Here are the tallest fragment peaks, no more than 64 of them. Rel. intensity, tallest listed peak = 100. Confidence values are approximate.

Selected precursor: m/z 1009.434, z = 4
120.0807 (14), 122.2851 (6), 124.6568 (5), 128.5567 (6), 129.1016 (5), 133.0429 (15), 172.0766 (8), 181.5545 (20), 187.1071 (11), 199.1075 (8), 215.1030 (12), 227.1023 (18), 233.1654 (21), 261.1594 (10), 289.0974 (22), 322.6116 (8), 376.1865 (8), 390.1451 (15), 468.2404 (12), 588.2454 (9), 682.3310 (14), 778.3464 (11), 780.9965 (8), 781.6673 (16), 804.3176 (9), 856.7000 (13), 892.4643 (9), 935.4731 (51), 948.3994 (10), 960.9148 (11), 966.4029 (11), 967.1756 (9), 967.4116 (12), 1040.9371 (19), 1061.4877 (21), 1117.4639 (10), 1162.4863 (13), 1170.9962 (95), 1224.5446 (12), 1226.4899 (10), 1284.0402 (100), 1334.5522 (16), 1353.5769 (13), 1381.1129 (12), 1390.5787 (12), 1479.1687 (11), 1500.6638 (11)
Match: FLDSGEETSIC(+57.02)QTPEPYC(+57.02)GPEHFEC(+57.02)EPGVC(+57.02)IFSR, 90%
Mods: carbamidomethylation on C11, carbamidomethylation on C18, carbamidomethylation on C25 and carbamidomethylation on C30
Theoretical neutral mass: 4033.6903 Da
Bond coverage: 13 of 33
Neutral mass: 4033.707 Da
Residues whose order the peaks leave open: F1-L2, S4-S9, I10-Q12, P14-E15, P16-Y17, G19-H22, C25-E26, P27-V29, C30-R34
Fragment matches: y5 682.3310 | y8 +PGV 935.4731 | y8 2+ 468.2404 | y10 +C(+57.02)E 1224.5446 | y11 +E 1353.5769 | y12 +F 1500.6638 | y16 2+ 960.9148 | y17 2+ +C(+57.02) 1040.9371 | y19 2+ +PY 1170.9962 | y19 3+ 780.9965 | y21 2+ +PE 1284.0402 | y22 2+ +T 1334.5522 | b2 +FL 261.1594 | b3 +D 376.1865 | b9 966.4029 | y19-NH3 2+ 1162.4863 | b9-H2O 948.3994 | b10-H2O 1061.4877 | a2 233.1654 | internal-TP 199.1075 | internal-PE 227.1023 | internal-C(+57.02)Q 289.0974 | internal-C(+57.02)QT 390.1451 | Imm-F 120.0807 | Imm-C(cam) 133.0429 | b9 isotope 967.4116

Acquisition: Species of origin: Lepeophtheirus salmonis. The study characterises major vault protein paralogues in the salmon louse and their expression across tissues. A single gel band at about 100 kDa from cement of adult female lice was analysed by proteomics to identify the protein. Conditions of this sample: material: cement (egg string material); time: adult female; extract: SDS-PAGE gel band at 100 kDa. Protease used: trypsin. Run on Orbitrap Eclipse, fragmented with HCD.